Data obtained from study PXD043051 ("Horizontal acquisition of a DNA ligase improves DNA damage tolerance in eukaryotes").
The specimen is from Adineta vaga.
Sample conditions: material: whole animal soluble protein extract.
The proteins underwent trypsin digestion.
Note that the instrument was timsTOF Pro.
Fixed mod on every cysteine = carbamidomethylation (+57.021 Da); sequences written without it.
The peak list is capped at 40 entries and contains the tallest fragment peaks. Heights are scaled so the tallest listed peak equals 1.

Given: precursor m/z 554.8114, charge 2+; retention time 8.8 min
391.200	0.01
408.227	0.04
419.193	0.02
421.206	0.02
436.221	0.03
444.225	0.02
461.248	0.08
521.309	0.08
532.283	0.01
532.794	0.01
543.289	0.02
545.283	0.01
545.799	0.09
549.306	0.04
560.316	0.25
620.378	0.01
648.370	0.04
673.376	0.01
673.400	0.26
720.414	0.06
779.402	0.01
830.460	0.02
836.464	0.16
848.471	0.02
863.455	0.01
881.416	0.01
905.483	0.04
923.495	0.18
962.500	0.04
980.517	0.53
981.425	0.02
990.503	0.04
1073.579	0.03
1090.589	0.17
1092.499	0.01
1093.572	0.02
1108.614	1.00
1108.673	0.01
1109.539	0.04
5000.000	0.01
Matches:
- KGSYIVNTAR (very high)
Modifications: none; Precursor error: +4.1 ppm; Cleavages seen: 7 of 9; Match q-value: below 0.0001; Precursor neutral mass: 1107.608 Da; Order not fixed by the main ion series: N7-T8, A9-R10
Ions assigned: {"408.227": "a4", "419.193": "b4-NH3", "421.206": "int GSYI", "436.221": "b4", "444.225": "y4-NH3", "461.248": "y4", "521.309": "a5", "532.283": "b5-NH3", "543.289": "y5-NH3", "545.799": "precursor-H2O 2+", "549.306": "b5", "560.316": "y5", "620.378": "a6", "648.370": "b6", "673.400": "y6", "836.464": "y7", "863.455": "b8", "905.483": "y8-H2O", "923.495": "y8", "962.500": "y9-H2O", "980.517": "y9", "1108.614": "precursor"}